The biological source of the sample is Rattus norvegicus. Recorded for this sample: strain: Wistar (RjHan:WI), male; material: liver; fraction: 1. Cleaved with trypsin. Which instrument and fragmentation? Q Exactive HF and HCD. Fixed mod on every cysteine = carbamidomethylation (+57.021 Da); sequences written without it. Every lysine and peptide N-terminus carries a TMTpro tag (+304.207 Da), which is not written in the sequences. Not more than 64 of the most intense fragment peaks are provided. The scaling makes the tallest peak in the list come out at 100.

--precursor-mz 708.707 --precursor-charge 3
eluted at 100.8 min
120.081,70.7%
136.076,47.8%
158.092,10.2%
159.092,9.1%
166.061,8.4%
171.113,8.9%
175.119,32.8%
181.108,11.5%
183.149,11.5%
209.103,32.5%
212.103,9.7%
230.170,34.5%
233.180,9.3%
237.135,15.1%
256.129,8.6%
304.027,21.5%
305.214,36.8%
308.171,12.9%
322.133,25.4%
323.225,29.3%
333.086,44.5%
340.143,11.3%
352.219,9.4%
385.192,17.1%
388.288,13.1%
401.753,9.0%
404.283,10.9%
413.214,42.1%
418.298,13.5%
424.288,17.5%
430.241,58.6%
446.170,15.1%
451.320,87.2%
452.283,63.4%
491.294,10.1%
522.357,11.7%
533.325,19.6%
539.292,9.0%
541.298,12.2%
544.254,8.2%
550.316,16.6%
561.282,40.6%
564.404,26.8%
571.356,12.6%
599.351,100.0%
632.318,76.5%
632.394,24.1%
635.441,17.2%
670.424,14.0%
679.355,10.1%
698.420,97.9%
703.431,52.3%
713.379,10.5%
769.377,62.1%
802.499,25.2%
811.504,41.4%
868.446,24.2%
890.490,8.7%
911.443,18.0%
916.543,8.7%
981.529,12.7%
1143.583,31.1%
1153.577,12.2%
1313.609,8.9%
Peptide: FFVLCGDLVHAMPGTR - firm, 99%
PTMs: only the fixed ones | Formula: C90[13C]7H151N23[15N]2O24S2 | Explained intensity: 62% | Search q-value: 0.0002 | Organism: Rattus norvegicus | Residues whose order the peaks leave open: G6-D7, P13-T15
Peak assignments:
120.081,70.7% = immonium F
136.076,47.8% = unassigned
158.092,10.2% = y1-NH3
159.092,9.1% = unassigned
166.061,8.4% = unassigned
171.113,8.9% = unassigned
175.119,32.8% = y1
181.108,11.5% = HA-CO internal
183.149,11.5% = unassigned
209.103,32.5% = HA internal
212.103,9.7% = unassigned
230.170,34.5% = unassigned
233.180,9.3% = unassigned
237.135,15.1% = VH internal
256.129,8.6% = PGT internal
304.027,21.5% = unassigned
305.214,36.8% = tag ion
308.171,12.9% = VHA internal
322.133,25.4% = unassigned
323.225,29.3% = unassigned
333.086,44.5% = CGD internal
340.143,11.3% = HAM internal
352.219,9.4% = unassigned
385.192,17.1% = y7^2
388.288,13.1% = unassigned
401.753,9.0% = unassigned
404.283,10.9% = unassigned
413.214,42.1% = y4-NH3
418.298,13.5% = unassigned
424.288,17.5% = a1
430.241,58.6% = y4
446.170,15.1% = LCGD internal
451.320,87.2% = unassigned
452.283,63.4% = b1
491.294,10.1% = unassigned
522.357,11.7% = unassigned
533.325,19.6% = unassigned
539.292,9.0% = unassigned
541.298,12.2% = unassigned
544.254,8.2% = y5-NH3
550.316,16.6% = unassigned
561.282,40.6% = y5
564.404,26.8% = unassigned
571.356,12.6% = a2
599.351,100.0% = b2
632.318,76.5% = y6
632.394,24.1% = unassigned
635.441,17.2% = unassigned
670.424,14.0% = a3
679.355,10.1% = unassigned
698.420,97.9% = b3
703.431,52.3% = unassigned
713.379,10.5% = unassigned
769.377,62.1% = y7
802.499,25.2% = unassigned
811.504,41.4% = b4
868.446,24.2% = y8
890.490,8.7% = unassigned
911.443,18.0% = unassigned
916.543,8.7% = unassigned
981.529,12.7% = y9
1143.583,31.1% = b7
1153.577,12.2% = y11
1313.609,8.9% = y12